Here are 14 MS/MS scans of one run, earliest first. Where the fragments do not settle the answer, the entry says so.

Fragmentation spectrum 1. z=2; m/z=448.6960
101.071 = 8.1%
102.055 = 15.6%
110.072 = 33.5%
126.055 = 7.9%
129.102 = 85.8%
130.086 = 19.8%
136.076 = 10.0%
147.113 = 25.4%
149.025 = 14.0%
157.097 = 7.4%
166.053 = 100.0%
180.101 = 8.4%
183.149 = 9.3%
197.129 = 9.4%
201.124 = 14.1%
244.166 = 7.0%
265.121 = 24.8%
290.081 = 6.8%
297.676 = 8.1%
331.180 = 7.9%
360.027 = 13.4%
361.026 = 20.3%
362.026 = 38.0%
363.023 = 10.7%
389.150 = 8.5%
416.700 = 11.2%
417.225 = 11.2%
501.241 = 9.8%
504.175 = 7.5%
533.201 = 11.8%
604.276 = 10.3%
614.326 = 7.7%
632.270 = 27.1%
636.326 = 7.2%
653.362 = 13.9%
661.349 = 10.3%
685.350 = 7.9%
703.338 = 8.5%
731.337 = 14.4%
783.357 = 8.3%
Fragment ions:
  166.053 y1
  632.270 b5
  265.121 y2
  102.055 Imm-E
  731.337 b6
  201.124 y2-CH4SO
  533.201 b4
  416.700 precursor-CH4SO 2+
  604.276 a5
  389.150 int C(+57.02)EV
  504.175 int DC(+57.02)EV
Putative peptide: KDC(+57.02)EVVM(+15.99) (fairly confident, 95%)
PTMs: carbamidomethylation on C3 and oxidation on M7
Precursor error: -0.5 ppm
Explained intensity: 36%

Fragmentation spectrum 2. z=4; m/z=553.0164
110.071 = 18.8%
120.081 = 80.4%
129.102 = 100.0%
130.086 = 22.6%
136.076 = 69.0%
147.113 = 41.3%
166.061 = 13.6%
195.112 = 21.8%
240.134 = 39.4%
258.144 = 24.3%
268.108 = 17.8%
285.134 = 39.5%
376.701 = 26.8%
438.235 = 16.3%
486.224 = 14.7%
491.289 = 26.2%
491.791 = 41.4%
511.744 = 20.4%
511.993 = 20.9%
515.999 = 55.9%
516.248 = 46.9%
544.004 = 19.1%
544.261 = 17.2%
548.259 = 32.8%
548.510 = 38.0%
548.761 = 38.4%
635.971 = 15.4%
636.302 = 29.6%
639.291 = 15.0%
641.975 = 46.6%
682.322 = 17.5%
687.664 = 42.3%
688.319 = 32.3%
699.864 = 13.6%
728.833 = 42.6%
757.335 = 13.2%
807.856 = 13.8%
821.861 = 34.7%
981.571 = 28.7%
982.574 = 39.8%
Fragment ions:
  129.102 y1-H2O
  120.081 Imm-F
  136.076 Imm-Y
  515.999 y16 4+
  516.248 y16 4+ M+1
  641.975 y15 3+
  728.833 b11 2+
  687.664 y16 3+
  147.113 y1
  285.134 b2
  548.761 precursor-NH3 4+ M+1
  548.510 precursor-NH3 4+
  821.861 b13 2+
  376.701 y6 2+
  258.144 y2-NH3
  130.086 y1-NH3
  110.071 Imm-H
  438.235 y3
  486.224 b11 3+
  757.335 b12 2+
Putative peptide: FHC(+57.02)VC(+57.02)RRPEVDGEKYQK selected as M+1 (confident, 99%)
PTMs: carbamidomethylation on C3 and carbamidomethylation on C5
Explained intensity: 63%

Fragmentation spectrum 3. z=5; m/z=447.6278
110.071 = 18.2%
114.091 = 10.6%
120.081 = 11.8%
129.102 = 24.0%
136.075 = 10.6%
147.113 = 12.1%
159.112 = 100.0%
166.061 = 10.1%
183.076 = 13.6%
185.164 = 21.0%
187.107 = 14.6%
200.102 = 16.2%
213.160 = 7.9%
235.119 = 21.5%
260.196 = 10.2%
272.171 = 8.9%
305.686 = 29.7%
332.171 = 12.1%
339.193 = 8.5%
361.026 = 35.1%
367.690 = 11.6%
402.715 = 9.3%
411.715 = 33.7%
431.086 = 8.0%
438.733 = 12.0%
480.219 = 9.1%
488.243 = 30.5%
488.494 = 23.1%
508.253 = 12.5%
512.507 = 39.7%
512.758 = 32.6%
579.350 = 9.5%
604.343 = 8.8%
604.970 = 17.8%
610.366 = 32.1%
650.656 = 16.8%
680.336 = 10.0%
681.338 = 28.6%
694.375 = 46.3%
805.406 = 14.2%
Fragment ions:
  159.112 a2
  610.366 y5
  305.686 y5 2+
  110.071 Imm-H
  604.970 y15 3+
  650.656 y16 3+
  187.107 b2
  136.075 Imm-Y
  272.171 y2
Putative peptide: SVPHEEYRSHDGKTPQLPR selected as M+1 (leaning, 70%)

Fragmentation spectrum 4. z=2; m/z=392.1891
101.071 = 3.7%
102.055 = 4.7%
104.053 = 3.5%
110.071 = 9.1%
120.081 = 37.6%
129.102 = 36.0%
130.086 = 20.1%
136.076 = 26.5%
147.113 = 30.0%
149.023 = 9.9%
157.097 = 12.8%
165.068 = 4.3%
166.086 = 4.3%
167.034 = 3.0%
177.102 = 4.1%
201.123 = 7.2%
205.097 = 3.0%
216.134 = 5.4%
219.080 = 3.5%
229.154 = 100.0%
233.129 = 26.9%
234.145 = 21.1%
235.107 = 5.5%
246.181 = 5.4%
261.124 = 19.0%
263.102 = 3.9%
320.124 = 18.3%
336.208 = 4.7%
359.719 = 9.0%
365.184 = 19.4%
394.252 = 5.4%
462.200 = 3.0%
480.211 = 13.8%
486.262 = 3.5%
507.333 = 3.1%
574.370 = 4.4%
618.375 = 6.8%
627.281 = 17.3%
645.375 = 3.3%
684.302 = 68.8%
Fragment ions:
  684.302 y6
  120.081 Imm-F
  129.102 a2
  147.113 y1
  234.145 y2
  130.086 y1-NH3
  365.184 y3
  320.124 int GFD
  627.281 y5
  480.211 y4
  157.097 b2
  235.107 int FD-CO
  216.134 y2-H2O
  177.102 int GF-CO
  263.102 int FD
  104.053 Imm-M
  219.080 int MS
  205.097 int GF
  462.200 y4-H2O
Putative peptide: VGFDMSK (confident, 99%)
PTMs: none
Precursor error: +0.5 ppm
Explained intensity: 55%

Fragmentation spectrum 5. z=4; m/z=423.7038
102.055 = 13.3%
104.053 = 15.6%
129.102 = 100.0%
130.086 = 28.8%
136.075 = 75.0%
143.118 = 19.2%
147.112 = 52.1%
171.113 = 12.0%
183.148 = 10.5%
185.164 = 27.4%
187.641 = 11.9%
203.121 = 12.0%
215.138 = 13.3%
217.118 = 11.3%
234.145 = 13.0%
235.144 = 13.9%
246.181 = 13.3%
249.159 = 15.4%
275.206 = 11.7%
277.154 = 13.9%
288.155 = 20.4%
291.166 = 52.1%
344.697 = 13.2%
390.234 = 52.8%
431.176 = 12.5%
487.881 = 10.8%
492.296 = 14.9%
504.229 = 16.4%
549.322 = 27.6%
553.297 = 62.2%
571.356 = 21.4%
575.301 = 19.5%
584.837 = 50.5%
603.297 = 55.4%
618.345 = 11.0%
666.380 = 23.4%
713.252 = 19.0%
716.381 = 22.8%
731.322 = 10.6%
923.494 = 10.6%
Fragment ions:
  129.102 y1-H2O
  136.075 Imm-Y
  147.112 y1
  130.086 y1-NH3
  185.164 a2
  104.053 Imm-M
  102.055 Imm-E
  187.641 y3 2+
  275.206 y2
  618.345 y5
  731.322 y12-H2O 2+
Putative peptide: VLEEDHYGMEDVKK (fairly confident, 85%)
PTMs: none
Precursor error: -0.7 ppm
Explained intensity: 35%

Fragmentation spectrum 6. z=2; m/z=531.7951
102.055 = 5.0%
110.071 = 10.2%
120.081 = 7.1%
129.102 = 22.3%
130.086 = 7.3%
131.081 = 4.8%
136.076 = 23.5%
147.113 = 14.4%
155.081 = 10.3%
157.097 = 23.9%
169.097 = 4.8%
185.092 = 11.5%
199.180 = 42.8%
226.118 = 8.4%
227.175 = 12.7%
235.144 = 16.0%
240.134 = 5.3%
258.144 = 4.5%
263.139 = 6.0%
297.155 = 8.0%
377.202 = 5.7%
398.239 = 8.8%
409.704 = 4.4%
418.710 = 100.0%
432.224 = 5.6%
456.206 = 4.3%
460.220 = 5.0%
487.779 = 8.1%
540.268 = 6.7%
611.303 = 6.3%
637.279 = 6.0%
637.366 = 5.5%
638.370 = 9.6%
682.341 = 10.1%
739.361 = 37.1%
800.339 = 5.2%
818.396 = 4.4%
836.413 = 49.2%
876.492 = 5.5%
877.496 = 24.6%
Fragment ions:
  418.710 y8 2+
  836.413 y8
  199.180 a2
  739.361 y7
  136.076 Imm-Y
  129.102 y1-H2O
  147.113 y1
  227.175 b2
  155.081 int PG
  682.341 y6
  226.118 int PGA
  297.155 int PGAA
  130.086 y1-NH3
  540.268 y4
  611.303 y5
  377.202 y3
  460.220 int PGAAY
  102.055 Imm-E
  258.144 y2-H2O
  818.396 y8-H2O
  409.704 y8-H2O 2+
Putative peptide: ILPGAAYTEK (confident, 99%)
PTMs: none
Precursor error: -0.1 ppm
Explained intensity: 69%

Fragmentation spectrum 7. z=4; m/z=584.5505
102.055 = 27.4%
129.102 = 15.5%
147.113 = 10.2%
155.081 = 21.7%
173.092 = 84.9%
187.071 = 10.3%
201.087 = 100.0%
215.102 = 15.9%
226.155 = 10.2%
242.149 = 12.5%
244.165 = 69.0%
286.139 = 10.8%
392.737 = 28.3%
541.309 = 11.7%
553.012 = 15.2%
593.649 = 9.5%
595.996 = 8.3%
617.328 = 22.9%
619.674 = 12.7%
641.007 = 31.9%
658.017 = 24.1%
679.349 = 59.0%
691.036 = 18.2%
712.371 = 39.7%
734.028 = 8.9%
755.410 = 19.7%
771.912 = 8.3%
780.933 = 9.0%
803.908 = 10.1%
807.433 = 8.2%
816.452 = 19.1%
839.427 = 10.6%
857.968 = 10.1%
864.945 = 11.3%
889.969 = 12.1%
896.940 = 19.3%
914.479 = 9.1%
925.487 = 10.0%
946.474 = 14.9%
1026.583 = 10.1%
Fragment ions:
  201.087 b2
  173.092 a2
  244.165 y2
  679.349 y19 3+
  712.371 y20 3+
  641.007 y18 3+
  392.737 y7 2+
  102.055 Imm-E
  617.328 y17 3+
  816.452 y15 2+
  215.102 int VD
  129.102 y1-H2O
  889.969 y16 2+
  541.309 y10-H2O 2+
  286.139 int VDA
  187.071 int DA
  226.155 y2-H2O
  147.113 y1
  857.968 y16-CH4SO 2+
  925.487 y17 2+
  593.649 y16 3+
  780.933 y14 2+
Putative peptide: AEVDAAM(+15.99)AARPHSIDGRVVEPK (fairly confident, 90%)
PTMs: oxidation on M7
Precursor error: -0.9 ppm
Explained intensity: 72%

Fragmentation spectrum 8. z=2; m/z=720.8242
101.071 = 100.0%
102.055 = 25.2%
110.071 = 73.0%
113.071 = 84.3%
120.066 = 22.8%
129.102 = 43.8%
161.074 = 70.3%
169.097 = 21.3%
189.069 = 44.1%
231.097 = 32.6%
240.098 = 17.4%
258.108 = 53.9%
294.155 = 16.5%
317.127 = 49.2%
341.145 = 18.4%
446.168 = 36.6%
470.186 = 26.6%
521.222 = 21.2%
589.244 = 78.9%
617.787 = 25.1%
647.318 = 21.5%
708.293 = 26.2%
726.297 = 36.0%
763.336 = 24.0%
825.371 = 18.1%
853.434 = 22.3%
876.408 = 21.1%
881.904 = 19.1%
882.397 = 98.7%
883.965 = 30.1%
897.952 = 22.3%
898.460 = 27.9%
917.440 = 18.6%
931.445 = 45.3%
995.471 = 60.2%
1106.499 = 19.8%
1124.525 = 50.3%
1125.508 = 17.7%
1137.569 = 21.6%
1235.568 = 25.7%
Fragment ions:
  101.071 Imm-Q
  882.397 y8
  589.244 y5
  110.071 Imm-H
  161.074 a2
  995.471 y9
  258.108 int QE
  1124.525 y10
  317.127 b3
  931.445 b9-H2O
  189.069 b2
  446.168 b4
  726.297 y6
  231.097 y2-H2O
  470.186 int PDQE
  708.293 y6-H2O
  1235.568 y11-NH3
  102.055 y1-H2O
  617.787 y11-H2O 2+
  120.066 y1
  1106.499 y10-H2O
  341.145 int PDQ
  825.371 y7
  240.098 int QE-H2O
  294.155 int GVH
Putative peptide: GMQELGVHPDQET (confident, 99%)
PTMs: none
Precursor error: -0.9 ppm
Explained intensity: 72%

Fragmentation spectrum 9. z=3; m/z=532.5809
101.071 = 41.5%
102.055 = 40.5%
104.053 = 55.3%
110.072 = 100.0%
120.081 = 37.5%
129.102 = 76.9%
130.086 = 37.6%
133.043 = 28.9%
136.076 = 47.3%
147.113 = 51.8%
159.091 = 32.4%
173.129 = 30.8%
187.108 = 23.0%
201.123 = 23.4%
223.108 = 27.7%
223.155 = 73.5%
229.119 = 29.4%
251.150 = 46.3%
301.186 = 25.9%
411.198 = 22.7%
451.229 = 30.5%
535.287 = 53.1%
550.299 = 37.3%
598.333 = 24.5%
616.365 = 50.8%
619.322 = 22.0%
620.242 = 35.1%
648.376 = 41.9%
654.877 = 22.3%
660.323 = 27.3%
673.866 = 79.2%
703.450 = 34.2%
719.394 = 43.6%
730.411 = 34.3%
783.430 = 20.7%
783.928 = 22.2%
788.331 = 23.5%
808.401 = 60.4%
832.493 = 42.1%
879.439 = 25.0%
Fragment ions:
  129.102 y1-H2O
  808.401 y7
  535.287 y5
  147.113 y1
  648.376 y6
  130.086 y1-NH3
  120.081 Imm-F
  620.242 b5
  133.043 Imm-C(cam)
  301.186 y3
  879.439 y8
  788.331 b7
Putative peptide: SDRC(+57.02)TPAC(+57.02)ISFGPK (confident, 99%)
PTMs: carbamidomethylation on C4 and carbamidomethylation on C8
Precursor error: -1.5 ppm
Explained intensity: 31%

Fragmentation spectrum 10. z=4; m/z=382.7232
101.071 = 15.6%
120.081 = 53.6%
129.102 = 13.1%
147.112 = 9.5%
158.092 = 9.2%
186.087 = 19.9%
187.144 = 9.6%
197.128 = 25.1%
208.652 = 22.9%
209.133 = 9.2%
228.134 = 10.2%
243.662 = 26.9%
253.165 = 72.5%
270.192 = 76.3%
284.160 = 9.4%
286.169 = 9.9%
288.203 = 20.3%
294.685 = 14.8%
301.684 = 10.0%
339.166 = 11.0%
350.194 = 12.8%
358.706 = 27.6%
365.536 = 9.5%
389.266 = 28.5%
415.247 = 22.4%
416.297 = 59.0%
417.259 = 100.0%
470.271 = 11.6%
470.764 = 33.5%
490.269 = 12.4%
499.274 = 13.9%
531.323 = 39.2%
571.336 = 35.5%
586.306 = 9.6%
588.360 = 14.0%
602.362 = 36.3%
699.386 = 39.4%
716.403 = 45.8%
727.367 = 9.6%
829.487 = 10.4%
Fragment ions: no ion series assigned
Putative peptide: no reliable match

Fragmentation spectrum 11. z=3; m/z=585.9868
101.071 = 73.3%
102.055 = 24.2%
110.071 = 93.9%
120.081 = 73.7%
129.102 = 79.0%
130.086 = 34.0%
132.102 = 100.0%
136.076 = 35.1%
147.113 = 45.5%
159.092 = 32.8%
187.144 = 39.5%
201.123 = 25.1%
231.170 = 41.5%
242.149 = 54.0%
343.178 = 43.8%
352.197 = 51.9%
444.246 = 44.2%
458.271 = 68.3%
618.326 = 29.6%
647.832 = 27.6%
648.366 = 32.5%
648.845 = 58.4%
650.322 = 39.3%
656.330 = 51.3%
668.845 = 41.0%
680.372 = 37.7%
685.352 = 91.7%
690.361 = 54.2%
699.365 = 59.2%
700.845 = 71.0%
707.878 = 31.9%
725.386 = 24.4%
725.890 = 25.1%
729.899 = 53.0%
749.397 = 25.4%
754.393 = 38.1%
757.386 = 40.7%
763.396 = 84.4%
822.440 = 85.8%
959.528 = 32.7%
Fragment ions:
  132.102 y1
  110.071 Imm-H
  763.396 b14 2+
  120.081 Imm-F
  101.071 Imm-Q
  699.365 b13 2+
  648.845 b12 2+
  690.361 b13-H2O 2+
  352.197 b3
  231.170 y2
  187.144 a2
  754.393 b14-H2O 2+
  680.372 b7
Putative peptide: TLHGSALFQRGQTQVL (fairly confident, 90%)
PTMs: none
Precursor error: -2.4 ppm
Explained intensity: 40%

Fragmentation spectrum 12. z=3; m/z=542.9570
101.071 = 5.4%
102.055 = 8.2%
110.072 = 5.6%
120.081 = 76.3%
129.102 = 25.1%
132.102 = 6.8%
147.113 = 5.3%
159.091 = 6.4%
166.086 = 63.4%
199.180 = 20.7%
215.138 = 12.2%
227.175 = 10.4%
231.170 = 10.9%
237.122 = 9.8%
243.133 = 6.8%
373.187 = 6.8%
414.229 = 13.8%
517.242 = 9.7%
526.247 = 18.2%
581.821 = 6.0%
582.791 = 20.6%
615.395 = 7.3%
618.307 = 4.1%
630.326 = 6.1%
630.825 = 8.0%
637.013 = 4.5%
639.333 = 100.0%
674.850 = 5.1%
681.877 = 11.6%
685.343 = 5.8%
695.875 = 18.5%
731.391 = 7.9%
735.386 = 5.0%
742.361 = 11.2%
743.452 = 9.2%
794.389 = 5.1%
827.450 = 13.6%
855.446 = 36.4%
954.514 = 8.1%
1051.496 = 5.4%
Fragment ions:
  639.333 b11 2+
  120.081 Imm-F
  166.086 y1
  199.180 a2
  695.875 b12 2+
  215.138 int LE-CO
  227.175 b2
  237.122 y2
  102.055 Imm-E
  630.825 b11-NH3 2+
  731.391 b13 2+
  243.133 int LE
  630.326 b11-H2O 2+
  581.821 b10 2+
  110.072 Imm-H
  101.071 Imm-Q
Putative peptide: LLEQGLRHSQDLAF (fairly confident, 85%)
PTMs: none
Precursor error: -2.1 ppm
Explained intensity: 59%

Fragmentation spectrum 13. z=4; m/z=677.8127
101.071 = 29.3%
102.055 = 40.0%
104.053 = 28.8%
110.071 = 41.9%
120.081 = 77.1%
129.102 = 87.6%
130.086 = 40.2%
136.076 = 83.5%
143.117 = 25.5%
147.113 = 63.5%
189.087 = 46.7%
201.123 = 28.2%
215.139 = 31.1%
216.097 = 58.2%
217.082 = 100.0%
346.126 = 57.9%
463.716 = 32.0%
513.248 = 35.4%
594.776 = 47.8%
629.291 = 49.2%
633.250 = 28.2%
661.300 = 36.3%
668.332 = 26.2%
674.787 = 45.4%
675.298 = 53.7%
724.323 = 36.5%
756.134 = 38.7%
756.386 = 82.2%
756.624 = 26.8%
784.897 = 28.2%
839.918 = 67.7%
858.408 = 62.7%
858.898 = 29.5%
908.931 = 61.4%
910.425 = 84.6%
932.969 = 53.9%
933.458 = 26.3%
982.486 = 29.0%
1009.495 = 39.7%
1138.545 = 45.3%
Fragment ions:
  129.102 y1-H2O
  136.076 Imm-Y
  120.081 Imm-F
  147.113 y1
  594.776 b10 2+
  674.787 b11 2+
  110.071 Imm-H
  130.086 y1-NH3
  102.055 Imm-E
  724.323 b12 2+
  661.300 y5
  513.248 b9 2+
  463.716 b8 2+
  101.071 Imm-Q
  104.053 Imm-M
Putative peptide: ASSRSWHNVYC(+57.02)VINNQEM(+15.99)GFYK selected as M+2 (fairly confident, 90%)
PTMs: carbamidomethylation on C11 and oxidation on M18
Explained intensity: 38%

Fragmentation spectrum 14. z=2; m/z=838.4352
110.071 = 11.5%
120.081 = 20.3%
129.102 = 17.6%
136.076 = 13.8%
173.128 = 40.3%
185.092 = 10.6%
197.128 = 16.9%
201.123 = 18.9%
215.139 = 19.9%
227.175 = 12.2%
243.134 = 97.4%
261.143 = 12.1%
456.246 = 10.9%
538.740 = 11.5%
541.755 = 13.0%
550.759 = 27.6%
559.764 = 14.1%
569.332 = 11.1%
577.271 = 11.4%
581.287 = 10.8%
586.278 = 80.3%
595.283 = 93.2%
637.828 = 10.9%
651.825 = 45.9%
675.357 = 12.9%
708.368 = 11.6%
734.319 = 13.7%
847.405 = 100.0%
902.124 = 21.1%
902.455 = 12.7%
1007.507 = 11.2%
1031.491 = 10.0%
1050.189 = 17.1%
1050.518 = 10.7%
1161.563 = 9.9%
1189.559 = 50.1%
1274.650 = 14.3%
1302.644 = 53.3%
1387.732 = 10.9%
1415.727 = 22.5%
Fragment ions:
  847.405 b8
  243.134 y2-H2O
  595.283 b12 2+
  586.278 b12-H2O 2+
  1302.644 b13
  1189.559 b12
  651.825 b13 2+
  550.759 b11-H2O 2+
  1415.727 b14
  1274.650 a13
  559.764 b11 2+
  136.076 Imm-Y
  675.357 b6
  227.175 int LL
  261.143 y2
  708.368 b14 2+
  569.332 int PSSALL
  456.246 int PSSAL
  1387.732 a14
  185.092 int PS
  1031.491 b10
  1161.563 a12
Putative peptide: IGRGYQGDPSSALLEL (fairly confident, 90%)
PTMs: none
Precursor error: -1.1 ppm
Explained intensity: 71%

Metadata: Material from Homo sapiens was analysed. The sample: material: brain; extract: sarkosyl-insoluble fraction; method: label-free LC-MS/MS, Q Exactive Plus. The proteins underwent trypsin digestion. Fragment ions were generated by HCD.